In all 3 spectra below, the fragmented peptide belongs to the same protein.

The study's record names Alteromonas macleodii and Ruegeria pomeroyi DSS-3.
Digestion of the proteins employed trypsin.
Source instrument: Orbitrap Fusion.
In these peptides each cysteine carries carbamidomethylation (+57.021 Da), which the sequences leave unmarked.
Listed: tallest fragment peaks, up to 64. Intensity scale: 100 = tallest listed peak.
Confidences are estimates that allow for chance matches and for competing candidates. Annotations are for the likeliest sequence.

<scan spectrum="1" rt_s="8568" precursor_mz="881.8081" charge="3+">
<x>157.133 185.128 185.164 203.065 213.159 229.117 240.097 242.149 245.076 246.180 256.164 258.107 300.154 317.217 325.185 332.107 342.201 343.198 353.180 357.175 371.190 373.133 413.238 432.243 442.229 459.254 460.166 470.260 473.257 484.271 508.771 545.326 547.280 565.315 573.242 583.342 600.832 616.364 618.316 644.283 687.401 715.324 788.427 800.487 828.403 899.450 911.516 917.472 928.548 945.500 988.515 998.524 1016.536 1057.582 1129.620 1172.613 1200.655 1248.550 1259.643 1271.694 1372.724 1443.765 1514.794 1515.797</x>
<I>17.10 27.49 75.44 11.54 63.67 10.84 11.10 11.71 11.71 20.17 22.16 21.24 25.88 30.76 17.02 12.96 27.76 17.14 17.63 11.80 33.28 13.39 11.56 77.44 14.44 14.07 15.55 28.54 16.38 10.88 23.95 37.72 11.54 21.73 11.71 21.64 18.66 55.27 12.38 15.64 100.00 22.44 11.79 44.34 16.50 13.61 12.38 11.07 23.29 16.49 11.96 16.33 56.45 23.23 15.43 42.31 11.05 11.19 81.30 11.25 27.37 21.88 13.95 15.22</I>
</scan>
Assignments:
  246.180 y2 +VK
  317.217 y3 +A
  432.243 y4 +D
  545.326 y5 +I
  616.364 y6 +A
  687.401 y7 +A
  800.487 y8 +I
  928.548 y9 +Q
  1057.582 y10 +E
  1172.613 y11 +D
  1259.643 y12 +S
  1372.724 y13 +L
  1443.765 y14 +A
  1514.794 y15 +A
  213.159 b2 +LV
  342.201 b3 +E
  413.238 b4 +A
  470.260 b5 +G
  583.342 b6 +I
  945.500 b10
  1016.536 b11 +A
  1129.620 b12 +L
  1200.655 b13 +A
  1271.694 b14 +A
  911.516 y9-NH3
  998.524 b11-H2O
  185.164 a2
  157.133 internal AL-CO
  185.128 internal AL
  203.065 internal SD
  229.117 internal VE
  240.097 internal EQ-H2O
  242.149 internal QI
  245.076 internal DE
  256.164 internal AAL
  258.107 internal EQ
  300.154 internal VEA
  332.107 internal SDE
  343.198 internal AALS
  353.180 internal EQI-H2O
  357.175 internal VEAG
  371.190 internal EQI
  373.133 internal DEQ
  442.229 internal EQIA
  460.166 internal SDEQ
  1515.797 y15 M+1
Rank 1: LVEAGIGSFAALAALSDEQIAAIDAVK
Est. probability: 90%

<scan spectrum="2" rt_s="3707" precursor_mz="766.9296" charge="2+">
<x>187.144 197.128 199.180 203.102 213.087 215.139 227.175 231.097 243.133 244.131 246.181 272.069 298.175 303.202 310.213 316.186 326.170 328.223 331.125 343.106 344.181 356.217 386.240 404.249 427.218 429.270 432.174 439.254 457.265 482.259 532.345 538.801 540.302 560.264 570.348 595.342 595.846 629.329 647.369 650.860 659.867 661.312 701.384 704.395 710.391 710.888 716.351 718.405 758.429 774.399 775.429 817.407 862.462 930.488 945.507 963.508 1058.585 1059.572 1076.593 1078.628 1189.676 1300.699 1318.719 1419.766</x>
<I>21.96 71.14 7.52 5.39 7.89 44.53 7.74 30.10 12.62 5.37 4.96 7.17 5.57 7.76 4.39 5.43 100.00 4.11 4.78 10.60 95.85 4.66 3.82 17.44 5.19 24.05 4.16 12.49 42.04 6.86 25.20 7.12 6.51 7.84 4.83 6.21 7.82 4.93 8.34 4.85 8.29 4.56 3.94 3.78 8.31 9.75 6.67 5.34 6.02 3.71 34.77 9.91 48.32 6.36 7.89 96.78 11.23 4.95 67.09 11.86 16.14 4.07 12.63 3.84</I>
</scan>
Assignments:
  246.181 y2 +VK
  303.202 y3 +G
  404.249 y4 +T
  532.345 y5 +K
  647.369 y6 +D
  718.405 y7 +A
  775.429 y8 +G
  862.462 y9 +S
  963.508 y10 +T
  482.259 y10²⁺
  1076.593 y11 +L
  538.801 y11²⁺
  1189.676 y12 +I
  595.342 y12²⁺
  1318.719 y13 +E
  659.867 y13²⁺
  1419.766 y14 +T
  710.391 y14²⁺
  215.139 b2 +IT
  344.181 b3 +E
  457.265 b4 +I
  570.348 b5 +L
  758.429 b7 +TS
  386.240 y4-H2O
  701.384 y7-NH3
  945.507 y10-H2O
  1058.585 y11-H2O
  1059.572 y11-NH3
  1300.699 y13-H2O
  650.860 y13-H2O²⁺
  197.128 b2-H2O
  326.170 b3-H2O
  439.254 b4-H2O
  187.144 a2
  316.186 a3
  429.270 a4
  199.180 internal IL-CO
  203.102 internal TE-CO
  213.087 internal TE-H2O
  227.175 internal IL
  231.097 internal TE
  243.133 internal EI
  244.131 internal DK
  310.213 internal ILT-H2O
  328.223 internal ILT
  331.125 internal SGAD
  356.217 internal EIL
  595.846 y12²⁺ M+1
  710.888 y14²⁺ M+1
Rank 1: ITEILTSGADKTGVK
Est. probability: 99%

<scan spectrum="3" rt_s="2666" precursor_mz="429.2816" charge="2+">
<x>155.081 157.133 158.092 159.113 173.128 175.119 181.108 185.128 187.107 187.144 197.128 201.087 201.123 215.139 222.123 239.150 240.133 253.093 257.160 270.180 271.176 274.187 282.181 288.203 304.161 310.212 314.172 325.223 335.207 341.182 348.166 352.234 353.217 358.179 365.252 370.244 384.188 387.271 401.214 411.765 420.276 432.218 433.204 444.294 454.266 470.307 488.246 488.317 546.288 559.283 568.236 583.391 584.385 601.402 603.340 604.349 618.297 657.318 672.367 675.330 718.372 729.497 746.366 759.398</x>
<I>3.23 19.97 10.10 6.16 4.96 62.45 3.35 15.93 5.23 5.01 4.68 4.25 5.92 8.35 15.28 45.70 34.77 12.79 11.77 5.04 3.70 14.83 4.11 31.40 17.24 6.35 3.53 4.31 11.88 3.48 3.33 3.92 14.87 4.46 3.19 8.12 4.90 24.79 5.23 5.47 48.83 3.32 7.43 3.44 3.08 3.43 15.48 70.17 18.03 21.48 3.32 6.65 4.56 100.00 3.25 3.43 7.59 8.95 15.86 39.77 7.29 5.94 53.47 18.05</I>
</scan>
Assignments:
  175.119 y1 +R
  274.187 y2 +V
  387.271 y3 +L
  488.317 y4 +T
  601.402 y5 +L
  729.497 y6 +K
  365.252 y6²⁺
  257.160 b2 +QK
  370.244 b3 +L
  158.092 y1-NH3
  470.307 y4-H2O
  583.391 y5-H2O
  239.150 b2-H2O
  240.133 b2-NH3
  352.234 b3-H2O
  353.217 b3-NH3
  454.266 b4-NH3
  420.276 precursor-H2O²⁺
  187.144 internal LT-CO
  197.128 internal LT-H2O
  215.139 internal LT
Rank 1: QKLTLVR
Est. probability: 99%
Likely co-fragmented peptide: VSLASPER [z=2] - b2 187.107, y2 304.161, y3 401.214, y4 488.246, y5 559.283, y6 672.367, y7 759.398

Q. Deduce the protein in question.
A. Large ribosomal subunit protein bL21 (rplU, Q5LRY0, Ruegeria pomeroyi).

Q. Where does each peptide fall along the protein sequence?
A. QKLTLVR (91-97), ITEILTSGADKTGVK (98-112), LVEAGIGSFAALAALSDEQIAAIDAVK (152-178).

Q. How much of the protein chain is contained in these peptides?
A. Coverage 25% (49/193 residues).